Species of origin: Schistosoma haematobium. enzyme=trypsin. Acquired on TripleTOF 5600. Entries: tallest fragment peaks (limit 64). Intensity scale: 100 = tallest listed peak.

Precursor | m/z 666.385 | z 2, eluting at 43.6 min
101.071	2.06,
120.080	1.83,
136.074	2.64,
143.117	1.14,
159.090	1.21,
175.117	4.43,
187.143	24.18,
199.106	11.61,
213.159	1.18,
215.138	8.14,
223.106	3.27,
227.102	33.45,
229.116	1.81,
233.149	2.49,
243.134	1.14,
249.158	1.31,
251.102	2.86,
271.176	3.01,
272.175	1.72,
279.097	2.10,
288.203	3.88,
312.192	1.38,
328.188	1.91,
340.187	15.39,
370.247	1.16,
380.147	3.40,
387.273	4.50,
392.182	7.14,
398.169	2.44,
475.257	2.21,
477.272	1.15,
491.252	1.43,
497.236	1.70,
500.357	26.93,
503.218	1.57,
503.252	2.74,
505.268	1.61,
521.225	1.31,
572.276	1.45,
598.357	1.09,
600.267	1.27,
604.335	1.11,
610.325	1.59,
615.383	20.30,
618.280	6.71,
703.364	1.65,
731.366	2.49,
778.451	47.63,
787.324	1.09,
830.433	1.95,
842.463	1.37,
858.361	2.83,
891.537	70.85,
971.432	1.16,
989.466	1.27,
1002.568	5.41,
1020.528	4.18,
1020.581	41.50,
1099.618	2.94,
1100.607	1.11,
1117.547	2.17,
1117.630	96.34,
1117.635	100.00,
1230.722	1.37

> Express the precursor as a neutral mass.
Neutral mass: 1330.755 Da; formula: (m/z − 1.00728) × 2.

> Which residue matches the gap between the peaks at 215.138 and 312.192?
The step is 97.054; proline (P) has residue mass 97.053 and matches it.

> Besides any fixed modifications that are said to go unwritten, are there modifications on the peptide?
No, there is none to report.

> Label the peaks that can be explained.
136.07 = Y immonium; 175.12 = y1; 187.14 = a2; 213.16 = internal LV; 215.14 = b2; 227.10 = internal PE; 243.13 = internal EL; 251.10 = internal YD-CO; 271.18 = y2-NH3; 279.10 = internal YD; 288.20 = y2; 312.19 = b3; 328.19 = internal DLV; 340.19 = internal LPE; 370.25 = y3-NH3; 387.27 = y3; 392.18 = internal LYD; 491.25 = internal YDLV; 500.36 = y4; 503.25 = internal PELY; 505.27 = internal LYDL; 521.23 = internal ELYD; 598.36 = y5-NH3; 615.38 = y5; 618.28 = internal PELYD; 731.37 = internal PELYDL; 778.45 = y6; 891.54 = y7; 1002.57 = y8-H2O; 1020.58 = y8; 1099.62 = y9-H2O; 1100.61 = y9-NH3; 1117.63 = y9; 1230.72 = y10

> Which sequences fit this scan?
  TLPELYDLVLR	99%

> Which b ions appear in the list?
b2 and b3.

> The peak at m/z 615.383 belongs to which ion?
It is y5 at m/z 615.383: the last 5 residues (DLVLR), charge 1+.

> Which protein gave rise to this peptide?
alpha-L-fucosidase (FUCA1_1, A0A6A5DGN7), residues 216 to 226; number of other genes with the same peptide: 1.

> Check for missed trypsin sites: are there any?
None were missed.